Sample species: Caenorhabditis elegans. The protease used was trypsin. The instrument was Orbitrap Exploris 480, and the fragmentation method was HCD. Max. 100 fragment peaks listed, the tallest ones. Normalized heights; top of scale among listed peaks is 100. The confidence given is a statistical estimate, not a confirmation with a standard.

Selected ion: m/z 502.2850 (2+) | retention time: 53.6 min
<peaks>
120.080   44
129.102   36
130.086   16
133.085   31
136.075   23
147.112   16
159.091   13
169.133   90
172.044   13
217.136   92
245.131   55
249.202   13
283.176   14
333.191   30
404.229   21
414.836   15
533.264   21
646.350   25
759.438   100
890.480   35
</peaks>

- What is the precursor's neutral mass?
  First m/z − 1.00728, then × 2: 1002.555 Da.

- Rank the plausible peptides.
  1. LMLLEAWK: 99%

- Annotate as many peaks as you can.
  y(1)-H2O: 129.102
y(1)-NH3: 130.086
y(1): 147.112
immonium W: 159.091
a(2): 217.136
b(2): 245.131
y(2): 333.191
y(3): 404.229
y(4): 533.264
y(5): 646.350
y(6): 759.438
y(7): 890.480

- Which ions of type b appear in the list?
  b2.